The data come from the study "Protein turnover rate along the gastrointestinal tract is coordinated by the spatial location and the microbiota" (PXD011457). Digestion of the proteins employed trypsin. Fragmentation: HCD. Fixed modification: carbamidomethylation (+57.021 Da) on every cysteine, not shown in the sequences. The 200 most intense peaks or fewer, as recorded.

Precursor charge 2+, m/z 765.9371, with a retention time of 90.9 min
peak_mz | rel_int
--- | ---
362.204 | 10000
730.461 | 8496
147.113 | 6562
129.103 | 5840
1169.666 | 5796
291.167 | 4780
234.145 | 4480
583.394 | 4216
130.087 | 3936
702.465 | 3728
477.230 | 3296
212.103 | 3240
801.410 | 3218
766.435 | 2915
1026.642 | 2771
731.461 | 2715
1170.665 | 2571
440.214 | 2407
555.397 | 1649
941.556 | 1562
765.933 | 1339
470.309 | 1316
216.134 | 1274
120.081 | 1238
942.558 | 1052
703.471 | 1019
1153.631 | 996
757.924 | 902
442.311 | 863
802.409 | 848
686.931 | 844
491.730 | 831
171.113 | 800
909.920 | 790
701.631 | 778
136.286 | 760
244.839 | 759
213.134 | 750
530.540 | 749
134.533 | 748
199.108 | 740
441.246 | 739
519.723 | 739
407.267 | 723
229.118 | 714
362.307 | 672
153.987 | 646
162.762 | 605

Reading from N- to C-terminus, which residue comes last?
Lysine [K].

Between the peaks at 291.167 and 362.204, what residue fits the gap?
The spacing of 71.037 matches alanine (A), whose residue mass is 71.037.

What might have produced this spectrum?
{"RTLVLFPNIDAGSK": "very high"}

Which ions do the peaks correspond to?
120.08 F immonium
129.10 y1-H2O
130.09 y1-NH3
147.11 y1
212.10 int(PN)
216.13 y2-H2O
229.12 int(ID)
234.15 y2
291.17 y3
362.20 y4
440.21 int(PNID)
442.31 a4
470.31 b4
477.23 y5
555.40 a5
583.39 b5
702.47 a6
703.47 a6 13C
730.46 b6
731.46 b6 13C
765.93 precursor(2+)
801.41 y8
802.41 y8 13C
941.56 b8
942.56 b8 13C
1169.67 b10
1170.67 b10 13C

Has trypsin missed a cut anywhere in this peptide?
Total missed: 1 (after R1).

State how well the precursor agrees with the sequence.
Expected m/z 765.9356; deviation +2.0 ppm.

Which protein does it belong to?
Bifunctional UDP-N-acetylglucosamine 2-epimerase/N-acetylmannosamine kinase (Gne, Q91WG8), residues 246 to 259.

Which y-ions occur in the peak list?
y1, y2, y3, y4, y5 and y8.